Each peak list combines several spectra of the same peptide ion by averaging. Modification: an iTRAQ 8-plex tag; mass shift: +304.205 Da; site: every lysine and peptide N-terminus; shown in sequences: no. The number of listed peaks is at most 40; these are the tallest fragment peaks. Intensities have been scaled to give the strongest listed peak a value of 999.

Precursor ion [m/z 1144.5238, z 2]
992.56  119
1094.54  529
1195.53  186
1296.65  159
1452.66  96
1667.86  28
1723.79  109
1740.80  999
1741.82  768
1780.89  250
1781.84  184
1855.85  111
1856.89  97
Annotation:
  992.56 b7
  1094.54 y9
  1296.65 y11
  1452.66 b11
  1723.79 y16-NH3
  1740.80 y16
  1741.82 y16 isotope
  1780.89 b14
  1781.84 b14 isotope
  1855.85 y17
  1856.89 y17 isotope
Putative peptide: QDGQAGMSDEEVNDFVSR - 90%
Modifications: only the fixed ones
Explained intensity: 94%
Bonds covered: 6 of 17
Protein match: D-glycerate 3-kinase, chloroplastic (GLYK, Q944I4)
Order taken from the database: G3-M7, S8-D9, V12-D14, F15-R18

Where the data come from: Sampled organism(s): Arabidopsis thaliana. Fragmentation: CID. Fragment tolerance: 0.5 m/z.